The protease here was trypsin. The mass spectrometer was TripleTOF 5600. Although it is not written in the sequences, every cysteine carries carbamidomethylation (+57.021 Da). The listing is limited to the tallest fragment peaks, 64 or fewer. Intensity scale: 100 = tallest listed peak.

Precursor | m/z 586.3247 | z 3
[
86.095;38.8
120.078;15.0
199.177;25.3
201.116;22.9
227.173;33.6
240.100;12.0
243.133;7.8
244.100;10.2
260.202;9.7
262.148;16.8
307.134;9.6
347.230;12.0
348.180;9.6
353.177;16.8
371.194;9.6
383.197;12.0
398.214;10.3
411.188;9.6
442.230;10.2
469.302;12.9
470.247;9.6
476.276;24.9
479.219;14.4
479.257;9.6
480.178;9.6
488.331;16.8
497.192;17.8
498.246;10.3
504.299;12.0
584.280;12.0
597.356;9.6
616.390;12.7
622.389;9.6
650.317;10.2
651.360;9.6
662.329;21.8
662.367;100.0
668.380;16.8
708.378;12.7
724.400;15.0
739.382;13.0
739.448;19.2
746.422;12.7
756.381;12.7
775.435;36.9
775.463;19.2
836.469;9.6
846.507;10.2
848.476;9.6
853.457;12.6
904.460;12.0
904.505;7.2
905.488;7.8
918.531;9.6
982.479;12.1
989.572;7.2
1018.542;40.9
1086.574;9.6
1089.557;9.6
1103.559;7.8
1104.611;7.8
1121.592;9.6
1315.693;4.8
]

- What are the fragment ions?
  {"347.230": "y3", "476.276": "y4", "775.435": "y6", "904.460": "y7", "1089.557": "y9", "227.173": "b2", "469.302": "b4", "597.356": "b5", "739.448": "b7", "651.360": "b6-NH3", "199.177": "a2", "371.194": "internal LEQ", "442.230": "internal LEQA", "86.095": "L/I immonium"}

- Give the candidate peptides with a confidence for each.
  LLLEQAANEIWESIK 99%

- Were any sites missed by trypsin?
  Missed cleavages: none.